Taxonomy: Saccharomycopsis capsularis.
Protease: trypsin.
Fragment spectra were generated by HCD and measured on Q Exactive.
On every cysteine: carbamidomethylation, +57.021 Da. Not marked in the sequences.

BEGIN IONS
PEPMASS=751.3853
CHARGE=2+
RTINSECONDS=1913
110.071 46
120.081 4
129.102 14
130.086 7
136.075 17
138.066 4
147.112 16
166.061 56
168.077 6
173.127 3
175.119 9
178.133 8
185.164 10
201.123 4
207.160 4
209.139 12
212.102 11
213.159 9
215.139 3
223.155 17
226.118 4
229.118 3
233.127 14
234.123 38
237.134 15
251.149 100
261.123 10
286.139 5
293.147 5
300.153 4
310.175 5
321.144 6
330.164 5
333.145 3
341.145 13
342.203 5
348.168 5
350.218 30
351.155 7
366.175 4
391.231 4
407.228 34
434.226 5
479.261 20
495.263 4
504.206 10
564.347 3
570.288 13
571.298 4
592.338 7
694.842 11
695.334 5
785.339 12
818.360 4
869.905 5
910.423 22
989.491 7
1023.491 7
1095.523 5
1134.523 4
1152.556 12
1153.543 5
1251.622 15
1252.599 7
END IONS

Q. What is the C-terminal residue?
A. Residue: lysine (K).

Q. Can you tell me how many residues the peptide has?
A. It has 12 residues.

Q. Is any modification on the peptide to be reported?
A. No, none.

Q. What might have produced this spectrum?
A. IHVELPNEYPYK
Confidence: 0.99

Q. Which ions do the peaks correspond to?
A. b2 = 251.15; immonium H = 110.07; y3 = 407.23; b3 = 350.22; y7 = 910.42; b4 = 479.26; a2 = 223.16; immonium Y = 136.08; y1 = 147.11; HV internal = 237.13; y10 = 1251.62; y1-H2O = 129.10; YP-CO internal = 233.13; y4 = 570.29; PNE internal = 341.15; HV-CO internal = 209.14; y9 = 1152.56; PN internal = 212.10; y11²⁺ = 694.84; YP internal = 261.12; PNEY internal = 504.21; b5 = 592.34; y1-NH3 = 130.09; y2-NH3 = 293.15; y2 = 310.18; HVE-H2O internal = 348.17; VEL internal = 342.20; HVE internal = 366.18; VE-CO internal = 201.12; a5 = 564.35; VE internal = 229.12